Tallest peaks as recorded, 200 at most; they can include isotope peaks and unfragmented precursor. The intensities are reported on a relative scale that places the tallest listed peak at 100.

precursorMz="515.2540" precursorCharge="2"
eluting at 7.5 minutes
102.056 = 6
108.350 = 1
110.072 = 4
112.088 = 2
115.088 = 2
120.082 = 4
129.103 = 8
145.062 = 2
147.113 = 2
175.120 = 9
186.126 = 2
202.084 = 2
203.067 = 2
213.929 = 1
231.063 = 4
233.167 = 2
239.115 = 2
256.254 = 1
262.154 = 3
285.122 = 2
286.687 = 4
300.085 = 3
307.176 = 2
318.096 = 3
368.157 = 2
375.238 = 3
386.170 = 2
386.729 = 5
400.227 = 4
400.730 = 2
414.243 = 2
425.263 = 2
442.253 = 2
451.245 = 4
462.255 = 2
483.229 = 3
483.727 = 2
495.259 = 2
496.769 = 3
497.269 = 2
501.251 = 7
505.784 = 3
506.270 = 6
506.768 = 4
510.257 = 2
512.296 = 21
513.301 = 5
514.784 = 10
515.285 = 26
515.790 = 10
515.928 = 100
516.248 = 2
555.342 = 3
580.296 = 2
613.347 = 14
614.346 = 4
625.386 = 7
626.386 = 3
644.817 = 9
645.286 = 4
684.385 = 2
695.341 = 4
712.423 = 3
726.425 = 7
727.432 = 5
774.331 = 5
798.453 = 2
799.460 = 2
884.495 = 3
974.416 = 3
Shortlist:
  DDSVTHISR | 0.99
Mods: none
Formula: C41H68N14O17
Monoisotopic mass: 1028.4887 Da
Intensity explained: 22%
Backbone bonds with an ion: 7 of 8
Source protein: Bacterial regulatory s, gntR protein (DEACI_1973, A0A8S0Y3P3)
Residues: 265-273
Species: Acididesulfobacillus acetoxydans
Precursor neutral mass: 1028.493 Da
Fragment matches: 512.30 y4, 613.35 y5, 175.12 y1, 513.30 y4 iso1, 231.06 b2, 110.07 imm. H, 400.23 y7^2, 614.35 y5 iso1, 300.09 b3-18, 318.10 b3, 375.24 y3, 712.42 y6, 262.15 y2, 307.18 y5^2, 203.07 a2, 112.09 imm. R-17, 400.73 y7^2 iso1
Another precursor seems to contribute: TREEEEAELQRR (3+, m/z 515.93): 516.25 b4, 645.29 b5, 774.33 b6, 974.42 b8

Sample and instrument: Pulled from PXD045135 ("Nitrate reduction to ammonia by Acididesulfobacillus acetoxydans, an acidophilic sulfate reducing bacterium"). The sample under study is from Acididesulfobacillus acetoxydans. Conditions of this sample: strain: DSM 29876; material: cells; medium: anoxic basal medium with glycerol and yeast extract; time: mid-exponential phase; treatment: nitrate as electron acceptor (20 mM nitrate). Proteins were proteolysed with trypsin. Acquisition: HCD on Orbitrap Exploris 480.